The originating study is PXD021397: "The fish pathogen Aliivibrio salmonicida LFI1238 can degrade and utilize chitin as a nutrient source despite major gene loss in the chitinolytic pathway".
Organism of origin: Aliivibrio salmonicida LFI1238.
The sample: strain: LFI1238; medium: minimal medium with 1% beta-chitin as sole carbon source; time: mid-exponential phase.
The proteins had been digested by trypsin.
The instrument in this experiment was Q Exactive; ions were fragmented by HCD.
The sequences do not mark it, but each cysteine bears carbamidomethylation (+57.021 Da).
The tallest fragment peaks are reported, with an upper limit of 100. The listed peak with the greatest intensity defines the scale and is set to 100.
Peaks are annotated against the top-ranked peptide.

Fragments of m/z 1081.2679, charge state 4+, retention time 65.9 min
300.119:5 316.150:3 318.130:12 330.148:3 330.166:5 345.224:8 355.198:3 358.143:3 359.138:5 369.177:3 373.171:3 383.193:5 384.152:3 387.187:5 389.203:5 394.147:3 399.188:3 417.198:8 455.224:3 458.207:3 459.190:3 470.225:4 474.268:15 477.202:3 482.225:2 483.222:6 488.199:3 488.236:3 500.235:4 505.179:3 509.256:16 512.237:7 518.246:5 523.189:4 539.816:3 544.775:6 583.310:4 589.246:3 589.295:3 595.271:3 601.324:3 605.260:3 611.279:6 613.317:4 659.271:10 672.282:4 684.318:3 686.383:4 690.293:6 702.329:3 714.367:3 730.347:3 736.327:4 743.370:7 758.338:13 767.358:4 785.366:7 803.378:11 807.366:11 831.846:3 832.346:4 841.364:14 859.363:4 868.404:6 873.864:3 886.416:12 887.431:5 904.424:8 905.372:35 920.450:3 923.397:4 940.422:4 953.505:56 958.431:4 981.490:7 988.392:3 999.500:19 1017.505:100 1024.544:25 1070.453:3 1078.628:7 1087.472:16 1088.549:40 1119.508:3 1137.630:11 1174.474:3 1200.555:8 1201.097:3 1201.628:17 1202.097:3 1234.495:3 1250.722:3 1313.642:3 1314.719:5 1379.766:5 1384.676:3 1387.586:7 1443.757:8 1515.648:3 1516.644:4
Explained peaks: 345.224 y3 +GIR; 474.268 y4 +E; 758.338 b14++; 1200.555 b21++; 684.318 b13-NH3++; 868.404 b16-H2O++
First choice: LIDTNGNKECPAAMTHAEFLWDHNQDPMAVEKLAEGIR [50%]